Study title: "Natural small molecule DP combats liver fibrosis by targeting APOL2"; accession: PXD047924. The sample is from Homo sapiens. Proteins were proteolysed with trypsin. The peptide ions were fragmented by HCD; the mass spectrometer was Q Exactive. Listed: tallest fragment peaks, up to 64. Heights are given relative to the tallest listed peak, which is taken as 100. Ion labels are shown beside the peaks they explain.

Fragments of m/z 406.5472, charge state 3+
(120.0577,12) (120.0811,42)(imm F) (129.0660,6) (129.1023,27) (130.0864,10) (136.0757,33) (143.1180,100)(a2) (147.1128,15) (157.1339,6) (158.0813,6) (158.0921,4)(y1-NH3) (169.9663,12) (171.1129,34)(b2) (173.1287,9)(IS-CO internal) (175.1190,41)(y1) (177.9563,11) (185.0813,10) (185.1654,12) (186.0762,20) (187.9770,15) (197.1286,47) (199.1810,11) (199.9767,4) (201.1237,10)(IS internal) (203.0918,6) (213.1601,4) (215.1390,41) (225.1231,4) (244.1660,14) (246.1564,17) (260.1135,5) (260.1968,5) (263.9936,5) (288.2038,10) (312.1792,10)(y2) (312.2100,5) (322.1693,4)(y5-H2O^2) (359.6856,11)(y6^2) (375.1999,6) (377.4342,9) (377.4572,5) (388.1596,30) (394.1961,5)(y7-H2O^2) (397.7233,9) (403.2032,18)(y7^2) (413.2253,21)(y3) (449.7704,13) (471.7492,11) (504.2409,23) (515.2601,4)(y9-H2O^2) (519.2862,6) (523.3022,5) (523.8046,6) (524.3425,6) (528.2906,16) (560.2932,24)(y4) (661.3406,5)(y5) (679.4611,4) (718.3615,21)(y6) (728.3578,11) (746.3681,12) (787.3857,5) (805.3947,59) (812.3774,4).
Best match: GLEISGTFTHR (99%)
Formula: C53H84N16O17 | Calculated mass: 1216.6200 Da | Mass error: -0.2 ppm | Protein's organism: Homo sapiens